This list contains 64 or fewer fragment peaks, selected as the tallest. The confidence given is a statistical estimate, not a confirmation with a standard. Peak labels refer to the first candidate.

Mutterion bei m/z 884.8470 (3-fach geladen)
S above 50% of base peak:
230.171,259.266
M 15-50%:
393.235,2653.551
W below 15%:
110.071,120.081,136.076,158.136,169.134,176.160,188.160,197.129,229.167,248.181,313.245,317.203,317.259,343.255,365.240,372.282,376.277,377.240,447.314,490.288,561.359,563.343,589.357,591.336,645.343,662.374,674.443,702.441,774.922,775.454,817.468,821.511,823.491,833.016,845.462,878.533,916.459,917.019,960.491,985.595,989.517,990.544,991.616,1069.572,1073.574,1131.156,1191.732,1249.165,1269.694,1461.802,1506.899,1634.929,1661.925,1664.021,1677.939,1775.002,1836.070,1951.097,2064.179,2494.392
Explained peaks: 376.277 = y1, 447.314 = y2, 561.359 = y3, 674.443 = y4, 821.511 = y5, 878.533 = y6, 991.616 = y7, 1191.732 = y9, 1664.021 = y11, 1836.070 = y13, 1951.097 = y14, 2064.179 = y15, 393.235 = b1, 490.288 = b2, 589.357 = b3, 702.441 = b4, 817.468 = b5, 989.517 = b7, 1461.802 = b9, 774.922 = b10^2, 1661.925 = b11, 1775.002 = b12, 365.240 = a1, 645.343 = N(+0.98)GDK(+229.16) internal, 120.081 = immonium F, 136.076 = immonium Y, 230.171 = tag ion
Candidate: (+229.16)-YPVLN(+0.98)GDK(+229.16)DSIIGFINAK(+229.16)
Assignment confidence: 99%
Error: +1.8 ppm
Intensity explained: 49%
Backbone bonds with an ion: 15 of 17
From protein: UPF0053 protein YrkA (yrkA, P54428)
Protein positions: 250-267
Organism: Bacillus subtilis
Observed mass: 2651.519 Da

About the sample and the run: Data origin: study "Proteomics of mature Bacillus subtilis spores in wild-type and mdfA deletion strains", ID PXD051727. The sample comes from Bacillus subtilis PY79. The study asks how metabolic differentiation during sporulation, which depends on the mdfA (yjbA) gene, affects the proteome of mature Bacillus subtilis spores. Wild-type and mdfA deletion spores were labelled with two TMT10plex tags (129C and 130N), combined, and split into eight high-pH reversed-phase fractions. For digestion, trypsin was used. Analysis was carried out on Orbitrap Fusion.